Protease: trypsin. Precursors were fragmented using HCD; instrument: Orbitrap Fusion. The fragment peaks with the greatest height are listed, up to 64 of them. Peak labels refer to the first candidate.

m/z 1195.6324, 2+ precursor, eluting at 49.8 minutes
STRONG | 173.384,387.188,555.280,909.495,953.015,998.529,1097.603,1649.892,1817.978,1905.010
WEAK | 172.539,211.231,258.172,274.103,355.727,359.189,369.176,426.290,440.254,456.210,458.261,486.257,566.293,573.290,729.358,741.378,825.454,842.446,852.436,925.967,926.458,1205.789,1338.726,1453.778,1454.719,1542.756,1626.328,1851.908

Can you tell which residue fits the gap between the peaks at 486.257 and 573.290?
Observed 87.033, residue mass 87.032, matched to serine (S).

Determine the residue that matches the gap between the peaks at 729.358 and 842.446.
A gap of 113.088 fits leucine or isoleucine (L/I), residue mass 113.084.

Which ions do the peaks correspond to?
b_3: 274.103
b_4-H2O: 369.176
b_4: 387.188
a_5: 458.261
b_5: 486.257
b_6-H2O: 555.280
y_6: 566.293
b_6: 573.290
y_7: 729.358
b_8: 741.378
y_17 2+: 825.454
y_8: 842.446
y_19 2+: 909.495
y_20 2+: 953.015
y_10: 998.529
y_11: 1097.603
y_14: 1338.726
y_15: 1453.778
y_17: 1649.892
y_19: 1817.978
y_20: 1905.010

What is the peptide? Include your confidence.
DGTLVSPAPVN(deam)AAVVGVIYGGSFAK (98%)